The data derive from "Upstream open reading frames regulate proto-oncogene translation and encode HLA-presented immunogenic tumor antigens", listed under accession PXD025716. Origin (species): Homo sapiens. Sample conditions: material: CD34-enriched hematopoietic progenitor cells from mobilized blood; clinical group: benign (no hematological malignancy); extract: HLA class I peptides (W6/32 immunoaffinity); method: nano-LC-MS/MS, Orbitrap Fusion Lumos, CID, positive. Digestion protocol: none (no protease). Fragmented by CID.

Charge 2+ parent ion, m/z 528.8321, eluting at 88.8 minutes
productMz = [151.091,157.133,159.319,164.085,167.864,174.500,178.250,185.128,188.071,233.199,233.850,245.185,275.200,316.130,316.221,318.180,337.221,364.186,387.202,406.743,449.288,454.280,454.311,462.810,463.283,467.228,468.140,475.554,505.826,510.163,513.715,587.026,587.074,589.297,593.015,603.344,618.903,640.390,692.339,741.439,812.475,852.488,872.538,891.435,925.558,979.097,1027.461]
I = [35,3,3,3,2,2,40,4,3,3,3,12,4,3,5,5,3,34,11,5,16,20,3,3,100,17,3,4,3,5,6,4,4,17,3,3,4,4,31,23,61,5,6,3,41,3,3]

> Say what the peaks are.
mz,ion
245.185,y2
316.221,y3
603.344,y5
872.538,y7
185.128,b2
454.311,b4
640.390,b5
741.439,b6
812.475,b7
406.743,b7++
925.558,b8
463.283,b8++
454.280,b8-H2O++
157.133,a2

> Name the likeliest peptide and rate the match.
ALLRWTALL - 99%
Likely co-fragmented peptide: ATFFPQPTF/2 at m/z 528.26, with y3 364.186, b4 467.228, y5 589.297, b6 692.339